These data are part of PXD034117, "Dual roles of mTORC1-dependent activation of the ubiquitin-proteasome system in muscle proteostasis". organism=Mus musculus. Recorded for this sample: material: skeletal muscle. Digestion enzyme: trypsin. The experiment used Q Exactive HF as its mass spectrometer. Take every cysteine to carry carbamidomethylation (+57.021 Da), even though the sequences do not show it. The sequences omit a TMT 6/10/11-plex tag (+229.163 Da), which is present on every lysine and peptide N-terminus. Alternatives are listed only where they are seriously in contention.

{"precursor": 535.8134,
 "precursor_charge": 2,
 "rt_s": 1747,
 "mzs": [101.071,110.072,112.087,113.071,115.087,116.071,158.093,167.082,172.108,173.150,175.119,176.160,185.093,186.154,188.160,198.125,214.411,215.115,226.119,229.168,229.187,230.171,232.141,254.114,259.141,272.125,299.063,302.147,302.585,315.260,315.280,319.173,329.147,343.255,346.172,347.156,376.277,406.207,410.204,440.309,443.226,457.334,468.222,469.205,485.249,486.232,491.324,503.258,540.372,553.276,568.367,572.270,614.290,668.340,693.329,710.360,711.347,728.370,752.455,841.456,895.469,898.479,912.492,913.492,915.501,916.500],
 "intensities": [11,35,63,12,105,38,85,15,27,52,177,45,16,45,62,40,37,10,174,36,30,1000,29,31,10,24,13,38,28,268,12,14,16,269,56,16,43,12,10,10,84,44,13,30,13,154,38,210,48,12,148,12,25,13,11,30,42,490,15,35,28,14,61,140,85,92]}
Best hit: LPQPSSGR (0.99)
Chemical formula: C43[13C]4H80N13[15N]O14 | Calculated mass: 1069.6083 Da | Mass error: +3.7 ppm | Matched intensity: 71% | Bonds covered: 7 of 7 | Precursor neutral mass: 1069.612 Da
Annotated peaks:
175.119  y1
232.141  y2
319.173  y3
406.207  y4
503.258  y5
728.370  y7
343.255  b1
440.309  b2
568.367  b3
752.455  b5
158.093  y1-NH3
215.115  y2-NH3
302.147  y3-NH3
485.249  y5-H2O
486.232  y5-NH3
614.290  y6-NH3
710.360  y7-H2O
711.347  y7-NH3
315.260  a1
540.372  a3
167.082  internal-PS-H2O
185.093  internal-PS
198.125  internal-PQ-CO
226.119  internal-PQ
254.114  internal-PSS-H2O
272.125  internal-PSS
329.147  internal-PSSG
410.204  internal-PQPS
101.071  immonium Q
112.087  immonium R-NH3
230.171  intact tag